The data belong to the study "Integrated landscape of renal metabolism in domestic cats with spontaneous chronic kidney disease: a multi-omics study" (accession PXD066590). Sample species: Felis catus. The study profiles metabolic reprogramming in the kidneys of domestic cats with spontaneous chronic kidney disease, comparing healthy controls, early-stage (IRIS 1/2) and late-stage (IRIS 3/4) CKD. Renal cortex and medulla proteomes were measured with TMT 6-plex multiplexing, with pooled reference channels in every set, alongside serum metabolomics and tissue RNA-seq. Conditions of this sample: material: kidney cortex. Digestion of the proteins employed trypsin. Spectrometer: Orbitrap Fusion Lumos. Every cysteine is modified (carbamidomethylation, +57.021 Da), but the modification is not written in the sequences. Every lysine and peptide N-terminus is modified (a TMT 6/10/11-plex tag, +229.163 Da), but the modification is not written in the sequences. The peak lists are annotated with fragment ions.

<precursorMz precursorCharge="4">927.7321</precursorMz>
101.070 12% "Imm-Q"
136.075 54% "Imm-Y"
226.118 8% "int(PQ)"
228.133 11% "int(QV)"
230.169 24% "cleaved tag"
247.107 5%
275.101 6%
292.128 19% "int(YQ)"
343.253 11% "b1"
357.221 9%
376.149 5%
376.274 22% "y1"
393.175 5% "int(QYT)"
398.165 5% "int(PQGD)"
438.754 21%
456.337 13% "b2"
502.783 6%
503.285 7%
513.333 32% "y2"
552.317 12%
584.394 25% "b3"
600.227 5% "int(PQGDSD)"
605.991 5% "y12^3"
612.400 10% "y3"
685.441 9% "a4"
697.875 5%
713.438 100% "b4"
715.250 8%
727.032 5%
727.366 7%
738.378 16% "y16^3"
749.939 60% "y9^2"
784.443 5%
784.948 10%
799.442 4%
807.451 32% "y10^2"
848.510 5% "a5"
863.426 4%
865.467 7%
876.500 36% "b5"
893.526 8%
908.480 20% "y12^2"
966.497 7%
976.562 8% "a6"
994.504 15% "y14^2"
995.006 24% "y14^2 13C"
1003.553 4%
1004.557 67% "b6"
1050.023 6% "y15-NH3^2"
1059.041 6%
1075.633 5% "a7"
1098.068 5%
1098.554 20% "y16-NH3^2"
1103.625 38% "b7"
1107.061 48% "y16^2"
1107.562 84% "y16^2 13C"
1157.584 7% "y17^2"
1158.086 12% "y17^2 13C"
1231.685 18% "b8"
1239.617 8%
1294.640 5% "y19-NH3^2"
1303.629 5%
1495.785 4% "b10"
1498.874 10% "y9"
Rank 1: ILQEYQVQYTPQGDSDN[Deamidated]GKENQTVHK, 85%
Chemical formula: C153[13C]12H258N39[15N]3O54
Error: -1.5 ppm
Backbone bonds with an ion: 17 of 25
From protein: glutaminase (GLS, A0ABI7ZHV7)
Position in protein: 641-666
Taxon: Felis catus
Neutral mass: 3706.899 Da
Order not shown by the fragments: P11-Q12, G13-D14, S15-D16, G18-T23